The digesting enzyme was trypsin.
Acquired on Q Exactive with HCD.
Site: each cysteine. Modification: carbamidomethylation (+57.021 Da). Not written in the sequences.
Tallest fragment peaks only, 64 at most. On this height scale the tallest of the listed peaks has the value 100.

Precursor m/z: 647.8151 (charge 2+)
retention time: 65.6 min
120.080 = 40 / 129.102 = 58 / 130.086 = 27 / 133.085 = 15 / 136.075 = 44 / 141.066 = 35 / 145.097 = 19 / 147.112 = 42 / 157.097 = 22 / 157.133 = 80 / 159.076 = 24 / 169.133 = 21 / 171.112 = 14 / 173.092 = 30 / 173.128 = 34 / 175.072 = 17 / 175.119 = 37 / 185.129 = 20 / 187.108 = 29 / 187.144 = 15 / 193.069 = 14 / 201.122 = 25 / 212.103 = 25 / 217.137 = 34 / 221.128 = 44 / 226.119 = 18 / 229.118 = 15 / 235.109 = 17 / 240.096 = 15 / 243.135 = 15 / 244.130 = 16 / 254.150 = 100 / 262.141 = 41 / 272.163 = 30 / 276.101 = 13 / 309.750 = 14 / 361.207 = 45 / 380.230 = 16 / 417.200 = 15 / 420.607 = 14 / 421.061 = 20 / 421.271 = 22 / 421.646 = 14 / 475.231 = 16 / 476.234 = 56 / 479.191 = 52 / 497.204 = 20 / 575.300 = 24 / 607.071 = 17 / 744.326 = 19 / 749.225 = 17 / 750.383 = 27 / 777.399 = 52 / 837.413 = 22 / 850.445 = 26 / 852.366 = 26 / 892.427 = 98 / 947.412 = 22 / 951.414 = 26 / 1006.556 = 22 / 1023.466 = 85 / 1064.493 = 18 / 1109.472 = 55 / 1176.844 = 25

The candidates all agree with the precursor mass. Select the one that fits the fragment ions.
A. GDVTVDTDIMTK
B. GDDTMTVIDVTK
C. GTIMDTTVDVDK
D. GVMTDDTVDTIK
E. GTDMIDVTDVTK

The peptide is GTIMDTTVDVDK (C).

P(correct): 0.99
Peaks accounted for: y_1-H2O (129.102), y_1-NH3 (130.086), b_2-H2O (141.066), y_1 (147.112), b_2 (159.076), y_2-H2O (244.130), b_3-H2O (254.150), y_2 (262.141), b_3 (272.163), y_3 (361.207), int(DTTV) (417.200), y_4 (476.234), y_5 (575.300), y_7 (777.399), y_8 (892.427), y_9 (1023.466)